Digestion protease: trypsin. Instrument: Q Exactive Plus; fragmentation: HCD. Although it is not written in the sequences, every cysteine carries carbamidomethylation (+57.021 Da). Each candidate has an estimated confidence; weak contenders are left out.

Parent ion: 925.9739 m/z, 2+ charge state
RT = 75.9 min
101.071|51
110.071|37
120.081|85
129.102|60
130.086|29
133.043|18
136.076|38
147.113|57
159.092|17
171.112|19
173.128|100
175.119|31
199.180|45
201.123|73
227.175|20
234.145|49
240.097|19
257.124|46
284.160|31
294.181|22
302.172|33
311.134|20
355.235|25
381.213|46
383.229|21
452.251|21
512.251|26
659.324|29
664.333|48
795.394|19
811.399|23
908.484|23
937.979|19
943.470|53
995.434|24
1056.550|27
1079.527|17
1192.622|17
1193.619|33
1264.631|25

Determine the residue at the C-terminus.
Lysine, K.

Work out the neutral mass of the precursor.
1849.933 Da, i.e. (m/z − 1.00728) × 2.

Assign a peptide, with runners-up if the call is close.
  SITVEQHIGNIFMFSK, very strong

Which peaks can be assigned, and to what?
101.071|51 immonium Q
110.071|37 immonium H
120.081|85 immonium F
129.102|60 y1-H2O
130.086|29 y1-NH3
133.043|18 unassigned
136.076|38 unassigned
147.113|57 y1
159.092|17 unassigned
171.112|19 int(IG)
173.128|100 a2
175.119|31 unassigned
199.180|45 unassigned
201.123|73 b2
227.175|20 unassigned
234.145|49 y2
240.097|19 unassigned
257.124|46 unassigned
284.160|31 b3-H2O
294.181|22 unassigned
302.172|33 b3
311.134|20 unassigned
355.235|25 unassigned
381.213|46 y3
383.229|21 b4-H2O
452.251|21 unassigned
512.251|26 y4
659.324|29 y5
664.333|48 unassigned
795.394|19 b7
811.399|23 unassigned
908.484|23 b8
937.979|19 unassigned
943.470|53 y8
995.434|24 unassigned
1056.550|27 y9
1079.527|17 b10
1192.622|17 b11
1193.619|33 y10
1264.631|25 unassigned

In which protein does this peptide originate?
Thioredoxin-related transmembrane protein 2 (TMX2, Q9Y320), residues 83 to 98.

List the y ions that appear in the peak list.
y1, y2, y3, y4, y5, y8, y9 and y10.